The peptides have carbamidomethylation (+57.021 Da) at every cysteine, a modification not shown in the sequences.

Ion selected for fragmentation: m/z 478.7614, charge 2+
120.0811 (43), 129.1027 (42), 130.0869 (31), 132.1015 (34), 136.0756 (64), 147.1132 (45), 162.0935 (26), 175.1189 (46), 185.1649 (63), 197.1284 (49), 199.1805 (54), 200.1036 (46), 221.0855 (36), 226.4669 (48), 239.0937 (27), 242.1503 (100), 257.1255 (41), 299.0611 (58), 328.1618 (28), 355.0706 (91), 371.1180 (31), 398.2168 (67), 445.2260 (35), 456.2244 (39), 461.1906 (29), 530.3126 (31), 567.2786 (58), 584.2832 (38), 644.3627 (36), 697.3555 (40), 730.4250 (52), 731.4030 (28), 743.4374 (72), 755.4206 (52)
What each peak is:
ion	m/z
y(1) +L	132.1015
b(2) +AQ	200.1036
b(3) +G	257.1255
b(4) +A	328.1618
b(5) +Q	456.2244
b(6) +Q	584.2832
b(7) +I	697.3555
y(2)-H2O	242.1503
Shortlist: {"AQGAQQIQL": "99%"}
Mods: none
Formula: C40H69N13O14
Calculated monoisotopic mass: 955.5087 Da
Error: -0.5 ppm
Share of listed intensity explained: 23%
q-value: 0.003

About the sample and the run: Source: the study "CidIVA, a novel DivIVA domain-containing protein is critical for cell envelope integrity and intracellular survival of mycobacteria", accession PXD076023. Conditions of this sample: organism: Mycobacterium smegmatis; material: cell lysate immunoprecipitate; treatment: anti-FLAG pull-down; time: 12 h growth. Enzymatic digestion was performed using trypsin. Peptides were fragmented with HCD and the spectra were recorded on orbitrap.